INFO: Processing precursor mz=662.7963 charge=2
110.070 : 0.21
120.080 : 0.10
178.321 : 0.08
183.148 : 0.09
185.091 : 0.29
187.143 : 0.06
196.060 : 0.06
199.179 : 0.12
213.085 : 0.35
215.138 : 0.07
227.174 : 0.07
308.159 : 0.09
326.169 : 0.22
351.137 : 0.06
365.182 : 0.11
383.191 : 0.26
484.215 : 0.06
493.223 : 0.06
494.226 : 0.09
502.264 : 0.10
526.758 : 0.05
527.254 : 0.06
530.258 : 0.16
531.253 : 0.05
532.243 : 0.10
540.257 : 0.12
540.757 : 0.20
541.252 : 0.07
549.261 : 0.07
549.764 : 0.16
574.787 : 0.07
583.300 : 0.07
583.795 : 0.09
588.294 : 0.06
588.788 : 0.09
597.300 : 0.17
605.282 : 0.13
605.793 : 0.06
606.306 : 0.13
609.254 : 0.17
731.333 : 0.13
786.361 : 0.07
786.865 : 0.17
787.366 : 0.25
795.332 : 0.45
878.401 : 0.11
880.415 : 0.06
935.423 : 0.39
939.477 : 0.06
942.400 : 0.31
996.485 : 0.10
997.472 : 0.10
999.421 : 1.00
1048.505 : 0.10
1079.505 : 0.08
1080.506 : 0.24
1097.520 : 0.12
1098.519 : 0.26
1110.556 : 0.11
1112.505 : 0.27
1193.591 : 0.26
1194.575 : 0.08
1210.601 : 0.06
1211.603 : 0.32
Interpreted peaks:
365.182 y3
494.226 y4
609.254 y5
795.332 y6
942.400 y7
999.421 y8
1112.505 y9
605.282 y10(2+)
213.085 b2
326.169 b3
383.191 b4
530.258 b5
731.333 y6-CH4SO
878.401 y7-CH4SO
935.423 y8-CH4SO
1048.505 y9-CH4SO
308.159 b3-H2O
185.091 a2
502.264 a5
120.080 imm. F
Assignment: DPLGFWDEM(ox)AK
Conf.: confident
Lower-ranked matches: nothing close
PTMs: oxidation on M9; Elemental formula: C60H85N13O19S; Error: -1.9 ppm; Explained intensity: 49%; Bond coverage: 8 of 10; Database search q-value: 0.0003; Neutral mass: 1323.578 Da; Order taken from the database: M9-K11

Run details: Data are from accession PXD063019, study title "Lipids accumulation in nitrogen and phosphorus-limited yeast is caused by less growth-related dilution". The study's record names Yarrowia lipolytica and Rhodotorula toruloides. Proteolytic enzyme: trypsin. Precursors were fragmented using HCD.